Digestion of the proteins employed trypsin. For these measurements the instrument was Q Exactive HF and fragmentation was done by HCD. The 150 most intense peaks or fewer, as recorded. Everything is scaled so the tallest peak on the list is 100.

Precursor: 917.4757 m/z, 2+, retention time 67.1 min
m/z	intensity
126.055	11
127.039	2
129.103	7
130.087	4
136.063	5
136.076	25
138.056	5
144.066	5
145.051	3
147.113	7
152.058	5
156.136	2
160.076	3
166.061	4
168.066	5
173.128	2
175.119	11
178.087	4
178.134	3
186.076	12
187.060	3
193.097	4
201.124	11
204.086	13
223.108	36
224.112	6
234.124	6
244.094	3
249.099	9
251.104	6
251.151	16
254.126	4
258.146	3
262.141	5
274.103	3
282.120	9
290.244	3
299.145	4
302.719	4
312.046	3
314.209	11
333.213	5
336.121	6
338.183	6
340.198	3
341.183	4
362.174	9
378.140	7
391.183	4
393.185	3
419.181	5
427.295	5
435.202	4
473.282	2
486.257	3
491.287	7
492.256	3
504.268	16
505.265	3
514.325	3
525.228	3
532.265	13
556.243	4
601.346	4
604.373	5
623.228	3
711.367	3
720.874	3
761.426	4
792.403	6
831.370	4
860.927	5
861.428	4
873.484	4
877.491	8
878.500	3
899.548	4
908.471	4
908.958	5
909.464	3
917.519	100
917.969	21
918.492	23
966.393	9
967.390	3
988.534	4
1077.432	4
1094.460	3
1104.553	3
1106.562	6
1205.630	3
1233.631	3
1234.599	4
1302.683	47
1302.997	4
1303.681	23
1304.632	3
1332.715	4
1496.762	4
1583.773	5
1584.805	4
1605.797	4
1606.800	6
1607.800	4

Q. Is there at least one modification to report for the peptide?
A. None.

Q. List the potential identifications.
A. IHSGHPVNDYIQQAVR
P(correct): 99%
Competing matches: n/a

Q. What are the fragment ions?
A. y1 = 175.12 | y4 = 473.28 | y5 = 601.35 | y7 = 877.49 | y9 = 1106.56 | y10 = 1205.63 | y11 = 1302.68 | y13 = 1496.76 | y14 2+ = 792.40 | y15 2+ = 860.93 | b2 = 251.15 | b3 = 338.18 | b5 = 532.27 | y12-H2O 2+ = 711.37 | a5 = 504.27 | parent-H2O 2+ = 908.47 | parent-NH3 2+ = 908.96 | internal HSG = 282.12 | internal HSGH = 419.18 | immonium Y = 136.08 | y15 2+ iso1 = 861.43 | y7 iso1 = 878.50 | parent-NH3 2+ iso1 = 909.46 | y11 iso1 = 1303.68

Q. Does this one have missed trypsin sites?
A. Zero missed sites.

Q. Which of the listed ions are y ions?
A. y1, y4, y5, y7, y9, y10, y11, y13, y14 and y15.